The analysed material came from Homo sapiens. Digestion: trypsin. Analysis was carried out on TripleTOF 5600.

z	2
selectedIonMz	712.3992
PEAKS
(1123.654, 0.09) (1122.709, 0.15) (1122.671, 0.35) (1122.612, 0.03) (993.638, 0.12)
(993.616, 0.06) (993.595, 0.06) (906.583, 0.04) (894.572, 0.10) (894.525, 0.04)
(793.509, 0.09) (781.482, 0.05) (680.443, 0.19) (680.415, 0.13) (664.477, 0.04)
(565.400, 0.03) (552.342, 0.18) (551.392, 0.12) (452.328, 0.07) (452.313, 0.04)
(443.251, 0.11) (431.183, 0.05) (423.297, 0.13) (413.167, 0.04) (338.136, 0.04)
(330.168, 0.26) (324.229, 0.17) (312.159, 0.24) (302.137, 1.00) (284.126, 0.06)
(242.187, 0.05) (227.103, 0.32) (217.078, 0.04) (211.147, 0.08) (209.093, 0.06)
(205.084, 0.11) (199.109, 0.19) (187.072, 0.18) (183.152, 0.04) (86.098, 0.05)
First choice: TDLKLPPANWLR - 55%
Neutral mass: 1422.784 Da
Matched peaks: 330.168 = b3; 312.159 = b3-18; 86.098 = imm L/I; 217.078 = b2